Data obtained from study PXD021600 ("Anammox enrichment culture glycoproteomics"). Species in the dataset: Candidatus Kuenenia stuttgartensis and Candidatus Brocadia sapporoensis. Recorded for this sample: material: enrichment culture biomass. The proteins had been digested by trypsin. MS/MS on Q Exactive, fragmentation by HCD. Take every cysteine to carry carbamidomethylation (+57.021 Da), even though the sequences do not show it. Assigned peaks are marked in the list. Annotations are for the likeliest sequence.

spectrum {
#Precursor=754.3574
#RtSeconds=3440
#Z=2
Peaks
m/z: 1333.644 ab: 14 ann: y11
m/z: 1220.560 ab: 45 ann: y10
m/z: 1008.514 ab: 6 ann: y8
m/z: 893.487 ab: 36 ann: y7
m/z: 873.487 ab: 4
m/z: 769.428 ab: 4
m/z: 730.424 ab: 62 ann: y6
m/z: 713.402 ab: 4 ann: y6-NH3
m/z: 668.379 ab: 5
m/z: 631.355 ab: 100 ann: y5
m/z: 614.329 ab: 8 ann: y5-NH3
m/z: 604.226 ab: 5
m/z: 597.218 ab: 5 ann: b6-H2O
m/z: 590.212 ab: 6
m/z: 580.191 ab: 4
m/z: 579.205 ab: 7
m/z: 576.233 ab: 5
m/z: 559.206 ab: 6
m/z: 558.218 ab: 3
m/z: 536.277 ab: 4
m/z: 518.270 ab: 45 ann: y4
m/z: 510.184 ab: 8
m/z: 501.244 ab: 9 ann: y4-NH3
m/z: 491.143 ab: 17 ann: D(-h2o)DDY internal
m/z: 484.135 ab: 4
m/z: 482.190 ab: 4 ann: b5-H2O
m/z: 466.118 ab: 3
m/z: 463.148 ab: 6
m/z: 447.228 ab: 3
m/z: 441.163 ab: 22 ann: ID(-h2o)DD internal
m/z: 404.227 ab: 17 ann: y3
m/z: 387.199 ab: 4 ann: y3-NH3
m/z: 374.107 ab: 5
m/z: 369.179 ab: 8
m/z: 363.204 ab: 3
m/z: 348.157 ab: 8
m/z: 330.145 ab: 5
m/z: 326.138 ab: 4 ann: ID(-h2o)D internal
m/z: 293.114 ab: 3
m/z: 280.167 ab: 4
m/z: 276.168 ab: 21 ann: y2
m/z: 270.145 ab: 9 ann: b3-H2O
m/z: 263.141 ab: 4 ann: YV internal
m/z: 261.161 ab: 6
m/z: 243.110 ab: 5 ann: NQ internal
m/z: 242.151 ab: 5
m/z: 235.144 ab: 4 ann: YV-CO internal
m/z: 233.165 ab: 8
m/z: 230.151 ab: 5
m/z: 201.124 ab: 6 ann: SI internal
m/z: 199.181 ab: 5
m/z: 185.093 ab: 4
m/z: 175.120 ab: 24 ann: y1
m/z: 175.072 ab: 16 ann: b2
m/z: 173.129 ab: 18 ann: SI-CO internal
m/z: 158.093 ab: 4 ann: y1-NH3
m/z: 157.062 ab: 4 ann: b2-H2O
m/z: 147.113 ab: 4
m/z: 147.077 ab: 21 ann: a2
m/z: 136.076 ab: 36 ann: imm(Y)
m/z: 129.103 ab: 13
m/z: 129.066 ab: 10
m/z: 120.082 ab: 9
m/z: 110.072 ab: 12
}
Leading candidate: SSID(-h2o)DDYVLNQTR, uncertain; or SSIDD(-h2o)DYVLNQTR, uncertain
These differ only in where the modification sits.
Measured neutral mass: 1506.700 Da